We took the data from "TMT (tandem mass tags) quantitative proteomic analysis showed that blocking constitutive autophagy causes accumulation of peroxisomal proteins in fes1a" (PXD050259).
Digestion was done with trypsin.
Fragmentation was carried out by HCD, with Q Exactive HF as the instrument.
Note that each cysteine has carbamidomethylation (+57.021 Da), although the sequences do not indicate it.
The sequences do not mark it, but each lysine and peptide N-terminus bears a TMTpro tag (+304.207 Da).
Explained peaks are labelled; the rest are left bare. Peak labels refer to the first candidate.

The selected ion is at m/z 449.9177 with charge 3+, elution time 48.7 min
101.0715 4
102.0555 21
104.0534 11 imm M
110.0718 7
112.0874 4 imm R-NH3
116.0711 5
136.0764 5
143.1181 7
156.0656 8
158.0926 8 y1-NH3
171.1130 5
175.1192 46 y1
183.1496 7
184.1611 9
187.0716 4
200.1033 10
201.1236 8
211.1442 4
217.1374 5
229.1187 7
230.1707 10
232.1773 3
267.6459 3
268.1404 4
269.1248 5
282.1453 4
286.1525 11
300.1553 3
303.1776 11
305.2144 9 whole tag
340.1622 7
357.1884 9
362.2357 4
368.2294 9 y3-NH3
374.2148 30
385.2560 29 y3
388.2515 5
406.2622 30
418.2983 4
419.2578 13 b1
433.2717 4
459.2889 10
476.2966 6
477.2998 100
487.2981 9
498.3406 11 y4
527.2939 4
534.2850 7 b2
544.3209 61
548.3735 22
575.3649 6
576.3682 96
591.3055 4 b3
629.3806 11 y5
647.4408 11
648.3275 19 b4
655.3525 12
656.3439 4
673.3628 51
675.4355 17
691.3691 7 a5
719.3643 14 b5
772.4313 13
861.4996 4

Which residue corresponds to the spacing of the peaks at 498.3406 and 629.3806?
The separation is 131.0400, consistent with methionine (M) at residue mass 131.0405.

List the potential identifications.
1. NDGGAMIPIR (99%)
Likely also present: TAVVEGLAQR (3+), giving y2 303.1776, y3 374.2148, b2 477.2998, y4 487.2981, y5 544.3209, b3 576.3682, y6 673.3628, b4 675.4355, y7 772.4313, b6 861.4996